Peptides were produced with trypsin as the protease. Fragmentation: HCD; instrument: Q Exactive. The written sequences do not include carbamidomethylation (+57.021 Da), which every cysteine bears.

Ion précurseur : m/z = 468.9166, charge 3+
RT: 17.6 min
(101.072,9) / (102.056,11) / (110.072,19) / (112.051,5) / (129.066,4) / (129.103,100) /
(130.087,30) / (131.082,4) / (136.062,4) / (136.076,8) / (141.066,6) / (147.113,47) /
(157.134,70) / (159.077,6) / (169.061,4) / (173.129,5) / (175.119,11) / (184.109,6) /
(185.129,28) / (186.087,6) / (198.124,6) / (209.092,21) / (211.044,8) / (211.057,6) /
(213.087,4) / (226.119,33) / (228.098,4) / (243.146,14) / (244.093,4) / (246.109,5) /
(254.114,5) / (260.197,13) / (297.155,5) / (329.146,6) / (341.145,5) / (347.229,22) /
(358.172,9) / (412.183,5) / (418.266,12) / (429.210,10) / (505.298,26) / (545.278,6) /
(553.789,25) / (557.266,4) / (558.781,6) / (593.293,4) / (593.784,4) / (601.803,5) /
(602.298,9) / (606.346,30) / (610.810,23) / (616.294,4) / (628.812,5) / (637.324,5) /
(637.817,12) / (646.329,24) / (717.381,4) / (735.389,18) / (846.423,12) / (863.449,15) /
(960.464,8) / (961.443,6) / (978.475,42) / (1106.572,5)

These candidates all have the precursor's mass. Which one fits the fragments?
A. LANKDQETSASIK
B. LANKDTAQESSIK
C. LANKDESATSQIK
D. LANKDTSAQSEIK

LANKDQETSASIK, choice A.

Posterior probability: 0.99
Peaks accounted for:
101.072: imm(Q)
102.056: imm(E)
129.103: y1-H2O
130.087: y1-NH3
131.082: internal SA-CO
141.066: internal SA-H2O
147.113: y1
157.134: a2
159.077: internal SA
185.129: b2
186.087: internal AN
228.098: internal SAS-H2O
243.146: internal NK
244.093: internal DQ
246.109: internal SAS
260.197: y2
347.229: y3
358.172: internal NKD
418.266: y4
429.210: internal ANKD
505.298: y5
545.278: y10-NH3(2+)
553.789: y10(2+)
601.803: y11-H2O(2+)
602.298: y11-NH3(2+)
606.346: y6
610.810: y11(2+)
637.324: y12-H2O(2+)
637.817: y12-NH3(2+)
646.329: y12(2+)
717.381: y7-H2O
735.389: y7
846.423: y8-NH3
863.449: y8
960.464: y9-H2O
961.443: y9-NH3
978.475: y9
1106.572: y10